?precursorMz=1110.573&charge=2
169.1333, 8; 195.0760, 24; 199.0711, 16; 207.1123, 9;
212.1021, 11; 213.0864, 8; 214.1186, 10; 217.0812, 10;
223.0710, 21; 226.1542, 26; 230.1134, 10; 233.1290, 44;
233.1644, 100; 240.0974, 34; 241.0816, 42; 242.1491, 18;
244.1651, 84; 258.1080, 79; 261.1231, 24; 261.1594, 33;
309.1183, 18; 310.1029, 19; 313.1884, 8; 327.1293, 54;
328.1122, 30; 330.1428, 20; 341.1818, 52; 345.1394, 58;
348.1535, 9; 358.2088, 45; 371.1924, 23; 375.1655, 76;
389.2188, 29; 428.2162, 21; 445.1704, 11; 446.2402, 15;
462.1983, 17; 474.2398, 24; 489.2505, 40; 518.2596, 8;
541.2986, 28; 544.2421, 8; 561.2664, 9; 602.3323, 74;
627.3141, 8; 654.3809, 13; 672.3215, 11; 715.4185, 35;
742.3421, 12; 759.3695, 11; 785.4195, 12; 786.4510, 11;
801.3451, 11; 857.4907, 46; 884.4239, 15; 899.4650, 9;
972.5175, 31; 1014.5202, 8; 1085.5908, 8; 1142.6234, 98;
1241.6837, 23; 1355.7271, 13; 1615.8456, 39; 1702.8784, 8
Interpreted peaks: 244.17 (y2+), 358.21 (y3+), 489.25 (y4+), 602.33 (y5+), 715.42 (y6+), 786.45 (y7+), 857.49 (y8+), 972.52 (y9+), 1085.59 (y10+), 1142.62 (y11+), 1241.68 (y12+), 1355.73 (y13+), 1615.85 (y15+), 1702.88 (y16+), 261.16 (b2+), 389.22 (b3+), 518.26 (b4+), 226.15 (y2-H2O+), 341.18 (y3-NH3+), 233.16 (a2+), 199.07 (int(ES-H2O)), 212.10 (int(NP)), 214.12 (int(NV)), 217.08 (int(ES)), 230.11 (int(QE-CO)), 233.13 (int(PY-CO)), 240.10 (int(QE-H2O)), 242.15 (int(IQ)), 258.11 (int(QE)), 261.12 (int(PY)), 327.13 (int(QES-H2O)), 330.14 (int(SPY-H2O)), 345.14 (int(QES)), 348.15 (int(SPY)), 371.19 (int(IQE)), 375.17 (int(PYN)), 462.20 (int(SPYN))
Peptide matches:
1) FIQESPYNVGLDAAILMNPK: firm
PTMs: none; Molecular formula: C101H158N24O30S; Protein match: Glycine--tRNA ligase (glyS, A0A0B6AN91); Position in protein: 53-72; Precursor neutral mass: 2219.131 Da

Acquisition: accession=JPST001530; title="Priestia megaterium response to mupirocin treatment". Sample species: Priestia megaterium NBRC 15308 = ATCC 14581. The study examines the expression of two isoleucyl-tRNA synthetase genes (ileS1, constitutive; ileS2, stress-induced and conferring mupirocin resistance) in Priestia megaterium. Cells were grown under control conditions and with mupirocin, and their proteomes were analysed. Experimental condition: strain: NBRC 15308 (ATCC 14581). Proteins were digested with trypsin. The measurements were made on Q Exactive.